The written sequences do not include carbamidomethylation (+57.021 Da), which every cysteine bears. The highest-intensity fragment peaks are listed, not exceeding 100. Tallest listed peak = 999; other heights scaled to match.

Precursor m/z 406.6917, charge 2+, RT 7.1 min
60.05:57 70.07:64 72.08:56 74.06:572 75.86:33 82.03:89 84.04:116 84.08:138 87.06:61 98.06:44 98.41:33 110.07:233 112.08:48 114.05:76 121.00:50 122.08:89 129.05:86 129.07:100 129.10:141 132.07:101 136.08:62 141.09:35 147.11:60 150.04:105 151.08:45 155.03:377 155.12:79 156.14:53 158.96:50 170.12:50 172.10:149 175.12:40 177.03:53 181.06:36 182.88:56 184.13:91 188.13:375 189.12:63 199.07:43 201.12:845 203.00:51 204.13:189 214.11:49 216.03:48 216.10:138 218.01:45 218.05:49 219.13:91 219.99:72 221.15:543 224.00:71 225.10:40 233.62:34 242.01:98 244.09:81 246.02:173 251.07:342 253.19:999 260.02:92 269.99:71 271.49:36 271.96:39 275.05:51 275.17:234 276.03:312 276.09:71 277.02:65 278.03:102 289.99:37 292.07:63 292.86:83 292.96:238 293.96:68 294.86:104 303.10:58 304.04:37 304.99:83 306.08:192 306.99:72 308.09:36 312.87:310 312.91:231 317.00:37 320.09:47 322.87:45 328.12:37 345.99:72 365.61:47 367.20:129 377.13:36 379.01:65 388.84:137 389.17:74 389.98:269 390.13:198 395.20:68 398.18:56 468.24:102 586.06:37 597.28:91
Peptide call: SQETYGK
Confidence: 0.75
Could also be: another sequence or form (prob. 0.25)
Observed mass: 811.369 Da
Ion assignments: 60.05 (a1); 74.06 (T immonium); 84.04 (E-H2O immonium); 84.08 (K-NH3 immonium); 129.10 (y1-H2O); 136.08 (Y immonium); 147.11 (y1); 199.07 (b2-NH3); 204.13 (y2); 216.10 (b2); 328.12 (b3-NH3); 367.20 (y3); 398.18 (p-NH3^2); 468.24 (y4); 597.28 (y5)

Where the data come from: The biological material was derived from Mus musculus. Mice with colitis induced by dextran sodium sulfate were compared with control mice to test how peripheral intestinal inflammation changes cerebrospinal fluid protein composition. Label-free proteomics was run on single-animal CSF samples. Proteolysis: trypsin. Data were collected on Q Exactive.